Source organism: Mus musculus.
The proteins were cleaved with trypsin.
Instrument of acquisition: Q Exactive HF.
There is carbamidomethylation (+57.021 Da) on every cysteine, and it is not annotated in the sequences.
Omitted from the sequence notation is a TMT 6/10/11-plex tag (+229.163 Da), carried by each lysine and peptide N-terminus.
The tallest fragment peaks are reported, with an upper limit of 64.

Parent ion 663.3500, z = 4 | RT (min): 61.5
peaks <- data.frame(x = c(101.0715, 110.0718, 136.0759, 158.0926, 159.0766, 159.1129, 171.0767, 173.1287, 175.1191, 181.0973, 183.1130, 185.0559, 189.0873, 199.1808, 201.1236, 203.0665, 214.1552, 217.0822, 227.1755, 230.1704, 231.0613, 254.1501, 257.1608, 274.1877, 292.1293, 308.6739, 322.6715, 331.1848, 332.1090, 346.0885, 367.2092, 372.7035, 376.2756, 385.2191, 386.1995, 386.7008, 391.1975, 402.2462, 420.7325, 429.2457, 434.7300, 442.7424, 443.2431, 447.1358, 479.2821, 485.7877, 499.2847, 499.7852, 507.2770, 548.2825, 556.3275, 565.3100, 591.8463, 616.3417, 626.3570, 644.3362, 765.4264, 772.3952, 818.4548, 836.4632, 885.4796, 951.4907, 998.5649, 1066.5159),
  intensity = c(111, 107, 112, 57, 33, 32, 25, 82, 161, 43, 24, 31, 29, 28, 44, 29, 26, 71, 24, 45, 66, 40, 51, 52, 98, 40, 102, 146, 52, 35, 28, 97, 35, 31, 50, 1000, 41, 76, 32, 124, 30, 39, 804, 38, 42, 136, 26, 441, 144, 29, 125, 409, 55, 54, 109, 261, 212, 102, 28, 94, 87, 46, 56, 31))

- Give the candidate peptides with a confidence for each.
  1) GGYHQLIIASVTDDDATVYQVR, probability 0.99

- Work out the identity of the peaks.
  101.07  imm Q
110.07  imm H
136.08  imm Y
158.09  y1-NH3
159.08  int(AS)
173.13  int(VT-CO)
175.12  y1
183.11  int(VT-H2O)
189.09  int(TD-CO)
199.18  int(LI-CO)
201.12  int(VT)
203.07  int(DD-CO)
217.08  int(TD)
227.18  int(LI)
230.17  cleaved tag
231.06  int(DD)
257.16  y2-NH3
274.19  y2
292.13  int(YQ)
322.67  b4^2
332.11  int(TDD)
346.09  int(DDD)
385.22  y3-NH3
386.70  b5^2
391.20  int(VYQ)
402.25  y3
434.73  b6-NH3^2
443.24  b6^2
447.14  int(TDDD)
479.28  a3
499.79  b7^2
507.28  b3
548.28  y4-NH3
556.33  b8^2
565.31  y4
591.85  b9^2
616.34  a4
626.36  b10-H2O^2
644.34  b4
765.43  y6
772.40  b5
818.45  y7-H2O
836.46  y7
885.48  b6
951.49  y8
998.56  b7
1066.52  y9

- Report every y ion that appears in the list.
  y1, y2, y3, y4, y6, y7, y8 and y9.

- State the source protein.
  Titin (Ttn, A2ASS6), residues 32771 to 32792.

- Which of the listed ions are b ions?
  b3, b4, b5, b6, b7, b8 and b9.